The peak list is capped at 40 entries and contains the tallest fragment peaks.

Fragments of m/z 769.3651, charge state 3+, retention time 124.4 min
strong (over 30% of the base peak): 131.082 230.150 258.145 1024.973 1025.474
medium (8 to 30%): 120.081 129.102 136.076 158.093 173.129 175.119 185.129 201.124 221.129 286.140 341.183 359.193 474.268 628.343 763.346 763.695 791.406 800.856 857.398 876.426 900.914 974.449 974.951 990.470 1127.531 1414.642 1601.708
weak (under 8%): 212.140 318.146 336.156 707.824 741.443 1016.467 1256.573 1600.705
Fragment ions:
  230.150 a2
  1025.474 y18++ isotope
  1024.973 y18++
  258.145 b2
  131.082 a1
  974.951 y17++ isotope
  900.914 y16++
  158.093 y1-NH3
  763.346 y6
  800.856 y14++
  175.119 y1
  974.449 y17++
  990.470 y8
  120.081 Imm-F
  359.193 b3
  763.695 prec-NH3+++
  1127.531 y9
  173.129 internal VT-CO
  857.398 y15++
  201.124 internal VT
  341.183 b3-H2O
  1601.708 y14 isotope
  474.268 y4
  1414.642 y12
  876.426 y7
  1600.705 y14
  1016.467 y18-NH3++
  707.824 y12++
  1256.573 y10
  336.156 internal TFS
  318.146 internal TFS-H2O
Proposed peptide: [Carbamidomethyl]-TVTFSLGEGTEHNIC[Carbamidomethyl]EGIER [toss-up, 55%]; else anything else [toss-up, 45%]
Measured neutral mass: 2305.073 Da

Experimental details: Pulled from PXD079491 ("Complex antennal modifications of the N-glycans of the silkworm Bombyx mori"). This one is from Bombyx mori. Sample conditions: extract: HILIC glycopeptide enrichment, trypsin in-solution digest. For digestion, trypsin was used. Acquired on Q Exactive HF with HCD.